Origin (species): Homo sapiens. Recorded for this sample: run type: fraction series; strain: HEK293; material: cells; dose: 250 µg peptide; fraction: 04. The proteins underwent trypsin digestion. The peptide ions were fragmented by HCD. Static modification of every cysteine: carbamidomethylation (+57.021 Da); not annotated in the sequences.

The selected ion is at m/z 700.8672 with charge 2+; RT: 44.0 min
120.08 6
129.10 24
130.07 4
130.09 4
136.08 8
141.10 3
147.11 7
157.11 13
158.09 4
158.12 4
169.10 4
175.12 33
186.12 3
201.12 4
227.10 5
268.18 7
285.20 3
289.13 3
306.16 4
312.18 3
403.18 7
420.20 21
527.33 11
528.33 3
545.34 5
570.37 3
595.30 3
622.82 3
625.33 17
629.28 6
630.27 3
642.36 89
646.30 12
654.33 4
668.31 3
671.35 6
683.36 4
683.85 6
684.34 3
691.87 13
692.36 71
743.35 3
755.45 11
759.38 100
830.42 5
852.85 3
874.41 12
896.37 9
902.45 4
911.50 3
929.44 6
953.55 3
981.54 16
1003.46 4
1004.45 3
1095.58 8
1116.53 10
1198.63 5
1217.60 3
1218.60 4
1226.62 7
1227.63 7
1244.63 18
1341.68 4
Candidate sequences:
#1 RKLEDLPENMR [0.99]
Formula: C58H101N19O19S | Calculated monoisotopic mass: 1399.7242 Da | Precursor mass error: -3.1 ppm | Cleavages seen: 8 of 10 | Protein: Protein TASOR (TASOR, Q9UK61) | Organism: Homo sapiens | Precursor neutral mass: 1399.720 Da
Assigned peaks: 175.12 [y1]; 306.16 [y2]; 420.20 [y3]; 646.30 [y5]; 759.38 [y6]; 874.41 [y7]; 1116.53 [y9]; 1244.63 [y10]; 622.82 [y10++]; 285.20 [b2]; 527.33 [b4]; 642.36 [b5]; 981.54 [b8]; 1095.58 [b9]; 1226.62 [b10]; 157.11 [y1-H2O]; 158.09 [y1-NH3]; 289.13 [y2-NH3]; 403.18 [y3-NH3]; 629.28 [y5-NH3]; 268.18 [b2-NH3]; 625.33 [b5-NH3]; 953.55 [a8]; 1198.63 [a10]; 691.87 [prec-H2O++]; 692.36 [prec-NH3++]; 227.10 [PE internal]; 1227.63 [b10 isotope]